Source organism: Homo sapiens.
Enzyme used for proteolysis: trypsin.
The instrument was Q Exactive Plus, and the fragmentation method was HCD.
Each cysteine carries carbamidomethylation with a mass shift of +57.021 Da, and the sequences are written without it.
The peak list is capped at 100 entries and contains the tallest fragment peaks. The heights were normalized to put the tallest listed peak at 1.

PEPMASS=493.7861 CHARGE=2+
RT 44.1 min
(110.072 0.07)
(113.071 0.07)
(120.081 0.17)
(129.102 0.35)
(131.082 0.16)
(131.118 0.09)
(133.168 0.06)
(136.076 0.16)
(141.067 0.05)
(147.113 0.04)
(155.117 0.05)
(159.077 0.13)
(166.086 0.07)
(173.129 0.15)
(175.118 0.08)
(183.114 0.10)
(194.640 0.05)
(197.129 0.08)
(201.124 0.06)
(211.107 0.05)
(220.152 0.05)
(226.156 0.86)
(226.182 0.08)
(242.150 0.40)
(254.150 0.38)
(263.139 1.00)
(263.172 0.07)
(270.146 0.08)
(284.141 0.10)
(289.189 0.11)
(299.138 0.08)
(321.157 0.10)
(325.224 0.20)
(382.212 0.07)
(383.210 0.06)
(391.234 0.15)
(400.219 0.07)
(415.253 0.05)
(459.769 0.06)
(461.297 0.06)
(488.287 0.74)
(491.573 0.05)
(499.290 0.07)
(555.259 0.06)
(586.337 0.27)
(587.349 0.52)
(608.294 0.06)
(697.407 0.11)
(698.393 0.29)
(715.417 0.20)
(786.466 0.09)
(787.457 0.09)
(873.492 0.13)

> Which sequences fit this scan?
1. GTLQVPKPF (confidence 0.99)

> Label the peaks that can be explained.
120.081 [imm. F] | 131.082 [a2] | 141.067 [b2-H2O] | 159.077 [b2] | 166.086 [y1] | 197.129 [VP internal] | 226.156 [PK internal] | 242.150 [LQ internal] | 254.150 [b3-H2O] | 263.139 [y2] | 325.224 [VPK internal] | 382.212 [b4-H2O] | 391.234 [y3] | 400.219 [b4] | 488.287 [y4] | 499.290 [b5] | 587.349 [y5] | 698.393 [y6-NH3] | 715.417 [y6]

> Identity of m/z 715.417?
Identity of m/z 715.417: y6 - the last 6 residues (QVPKPF), charge 1+.